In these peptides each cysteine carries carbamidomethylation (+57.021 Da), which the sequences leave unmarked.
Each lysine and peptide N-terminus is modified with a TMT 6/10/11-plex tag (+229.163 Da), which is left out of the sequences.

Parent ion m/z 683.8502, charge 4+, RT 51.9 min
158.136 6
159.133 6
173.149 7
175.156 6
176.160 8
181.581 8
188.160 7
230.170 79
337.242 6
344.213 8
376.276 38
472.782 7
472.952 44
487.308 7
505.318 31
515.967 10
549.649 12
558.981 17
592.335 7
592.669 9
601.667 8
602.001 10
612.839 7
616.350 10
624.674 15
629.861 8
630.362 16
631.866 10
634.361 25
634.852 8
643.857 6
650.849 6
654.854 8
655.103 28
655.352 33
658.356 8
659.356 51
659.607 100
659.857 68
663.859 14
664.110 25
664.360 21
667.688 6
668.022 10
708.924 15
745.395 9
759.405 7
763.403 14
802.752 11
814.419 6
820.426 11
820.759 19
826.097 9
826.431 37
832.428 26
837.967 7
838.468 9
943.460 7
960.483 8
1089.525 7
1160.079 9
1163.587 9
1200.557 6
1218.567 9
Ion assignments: 230.170 cleaved tag | 344.213 b1+ | 376.276 y1+ | 472.782 b4++ | 472.952 b6+++ | 487.308 y2-H2O+ | 505.318 y2+ | 515.967 b7+++ | 558.981 b8+++ | 601.667 b9+++ | 602.001 b9+++ isotope | 616.350 y3-H2O+ | 634.361 y3+ | 659.356 p-H3PO4++++ | 659.607 p-H3PO4++++ isotope | 659.857 p-H3PO4++++ 2nd isotope | 708.924 b6++ | 745.395 y4-H2O+ | 763.403 y4+ | 832.428 y5-H3PO4+ | 837.967 b8++ | 838.468 b8++ isotope | 960.483 y6-H3PO4+ | 1089.525 y7-H3PO4+ | 1218.567 y8-H3PO4+
Potential peptides: {"NKNEKDEEQS(ph)EEEK": "99%"}
Formula: C100[13C]16H191N24[15N]4O44P
Theoretical neutral mass: 2731.3725 Da
Error: -0.3 ppm
Cleavages seen: 10 of 13
Residues the ladder does not order: K2-E4, K5-D6

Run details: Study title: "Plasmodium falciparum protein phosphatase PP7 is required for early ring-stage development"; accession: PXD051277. Sample organism: Plasmodium falciparum 3D7. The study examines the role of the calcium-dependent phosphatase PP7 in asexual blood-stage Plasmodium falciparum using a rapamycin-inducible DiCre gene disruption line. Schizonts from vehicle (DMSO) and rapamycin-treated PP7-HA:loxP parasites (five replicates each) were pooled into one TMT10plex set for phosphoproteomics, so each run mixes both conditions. The sample: strain: 3D7 DiCre PP7-HA:loxP; material: schizonts (saponin-lysed parasite pellet); medium: RPMI 1640 with Albumax II in human erythrocytes; extract: SMOAC phosphopeptide enrichment, basic reversed-phase fractionation; tmt channels: vehicle (DMSO) vs rapamycin-induced PP7 disruption, 5 each; fraction: fraction 4. The protease used was trypsin. Instrument: Orbitrap Eclipse; fragmentation: HCD.